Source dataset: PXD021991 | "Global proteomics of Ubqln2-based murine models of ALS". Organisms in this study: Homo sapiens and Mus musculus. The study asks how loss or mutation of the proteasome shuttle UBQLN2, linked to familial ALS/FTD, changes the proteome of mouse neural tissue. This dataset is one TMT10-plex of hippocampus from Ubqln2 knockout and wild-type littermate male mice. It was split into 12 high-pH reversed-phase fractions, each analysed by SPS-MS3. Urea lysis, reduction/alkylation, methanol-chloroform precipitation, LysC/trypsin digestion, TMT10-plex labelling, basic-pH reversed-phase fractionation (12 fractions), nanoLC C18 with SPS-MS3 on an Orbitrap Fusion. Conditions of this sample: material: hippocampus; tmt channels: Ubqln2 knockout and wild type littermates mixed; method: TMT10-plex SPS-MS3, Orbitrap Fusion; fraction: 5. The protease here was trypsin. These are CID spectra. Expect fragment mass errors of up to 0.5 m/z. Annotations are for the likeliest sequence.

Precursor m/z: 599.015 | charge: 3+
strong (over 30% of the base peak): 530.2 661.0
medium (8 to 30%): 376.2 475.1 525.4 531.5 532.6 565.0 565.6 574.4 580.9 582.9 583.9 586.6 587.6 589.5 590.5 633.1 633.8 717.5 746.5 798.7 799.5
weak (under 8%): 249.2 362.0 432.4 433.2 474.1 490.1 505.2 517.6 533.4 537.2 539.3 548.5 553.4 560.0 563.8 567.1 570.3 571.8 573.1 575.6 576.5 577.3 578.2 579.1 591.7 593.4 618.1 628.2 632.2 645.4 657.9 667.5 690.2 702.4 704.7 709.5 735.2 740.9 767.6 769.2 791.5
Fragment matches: 661.0 is y11 2+; 530.2 is y3; 717.5 is y12 2+; 525.4 is y8 2+; 633.1 is b12 2+; 565.0 is b11 2+; 798.7 is y13 2+; 475.1 is b4; 376.2 is y1; 362.0 is b3
Plausible peptides:
  TPYLGDVAIVVHPGK(tmt) (confidence 0.99)
Modified residues: a TMT 6/10/11-plex tag on K15; Chemical formula: C81[13C]4H136N19[15N]O22; Explained intensity: 36%; Bonds covered: 7 of 14; From protein: Dihydropyrimidinase-related protein 5 (Dpysl5, Q9EQF6); Observed mass: 1794.023 Da